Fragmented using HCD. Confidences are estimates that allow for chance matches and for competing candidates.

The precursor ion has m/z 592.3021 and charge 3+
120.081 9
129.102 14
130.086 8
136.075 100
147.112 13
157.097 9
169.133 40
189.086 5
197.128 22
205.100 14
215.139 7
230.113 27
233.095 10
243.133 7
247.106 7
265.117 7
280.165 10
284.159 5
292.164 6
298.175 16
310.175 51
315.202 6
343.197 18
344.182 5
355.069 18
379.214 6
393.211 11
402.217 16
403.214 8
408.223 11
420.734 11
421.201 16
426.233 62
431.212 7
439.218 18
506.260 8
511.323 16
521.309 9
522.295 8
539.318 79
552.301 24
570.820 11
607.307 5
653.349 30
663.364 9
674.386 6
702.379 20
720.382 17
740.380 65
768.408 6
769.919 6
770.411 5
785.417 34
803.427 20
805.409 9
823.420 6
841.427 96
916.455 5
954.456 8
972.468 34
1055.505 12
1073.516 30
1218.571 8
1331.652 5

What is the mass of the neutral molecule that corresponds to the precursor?
The expression (m/z − 1.00728) × 3 evaluates to 1773.884 Da.

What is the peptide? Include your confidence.
PVTQLYTMTSTLEYK, probability 99%

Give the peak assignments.
147.112 y1, 310.175 y2, 439.218 y3, 552.301 y4, 653.349 y5, 740.380 y6, 841.427 y7, 972.468 y8, 1073.516 y9, 197.128 b2, 298.175 b3, 426.233 b4, 539.318 b5, 702.379 b6, 803.427 b7, 129.102 y1-18, 130.086 y1-17, 292.164 y2-18, 823.420 y7-18, 954.456 y8-18, 1055.505 y9-18, 1218.571 y10-18, 1331.652 y11-18, 280.165 b3-18, 408.223 b4-18, 521.309 b5-18, 522.295 b5-17, 785.417 b7-18, 916.455 b8-18, 169.133 a2, 511.323 a5, 674.386 a6, 189.086 int(TS), 205.100 int(TM-28), 215.139 int(TL), 230.113 int(TQ), 233.095 int(TM), 243.133 int(LE), 247.106 int(YT-18), 265.117 int(YT), 343.197 int(TQL), 344.182 int(TLE), 431.212 int(STLE), 506.260 int(TQLY), 136.075 Imm-Y

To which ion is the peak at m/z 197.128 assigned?
m/z: 197.128 | Ion: b2 | Description: the first 2 residues (PV), charge 1+

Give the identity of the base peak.
The signal at m/z 136.075 corresponds to Imm-Y, namely the immonium ion of tyrosine.

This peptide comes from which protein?
CD166 antigen (ALCAM, Q13740), residues 194 to 208.